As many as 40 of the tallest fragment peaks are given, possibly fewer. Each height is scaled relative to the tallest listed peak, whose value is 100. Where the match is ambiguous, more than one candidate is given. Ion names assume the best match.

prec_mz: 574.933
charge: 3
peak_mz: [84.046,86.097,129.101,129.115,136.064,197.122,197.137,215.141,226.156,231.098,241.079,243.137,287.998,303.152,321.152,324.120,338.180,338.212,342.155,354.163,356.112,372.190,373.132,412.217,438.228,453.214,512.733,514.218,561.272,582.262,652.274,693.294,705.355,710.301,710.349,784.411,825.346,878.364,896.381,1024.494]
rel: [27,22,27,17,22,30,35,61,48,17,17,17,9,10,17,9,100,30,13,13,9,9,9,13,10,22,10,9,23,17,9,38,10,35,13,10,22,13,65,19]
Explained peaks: 338.180: y2 +YR; 453.214: y3 +D; 582.262: y4 +E; 710.301: y5 +Q; 825.346: y6 +D; 896.381: y7 +A; 1024.494: y8 +K; 512.733: y8(2+); 561.272: y9(2+) +P; 243.137: b2 +EL; 693.294: b12(2+); 321.152: y2-NH3; 878.364: y7-H2O; 354.163: b3-H2O; 215.141: a2; 226.156: int PK; 231.098: int ET; 84.046: imm. E-H2O; 86.097: imm. L/I; 129.115: imm. R
Match: ELEETPKADQEDYR
Probability: 99%
Not ruled out: -
Formula: C72H111N19O30 | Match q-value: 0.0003 | Source protein: Small ribosomal subunit protein bS1 homolog (ypfD, P38494) | Residues: 343-356 | Precursor neutral mass: 1721.777 Da | Residues whose order the peaks leave open: E1-L2, E3-T5, Y13-R14

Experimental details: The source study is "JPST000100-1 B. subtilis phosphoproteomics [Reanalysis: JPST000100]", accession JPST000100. Material from Bacillus subtilis was analysed. The sample: extract: phosphopeptide enrichment. Protease: trypsin. The peptides were measured on TripleTOF 5600.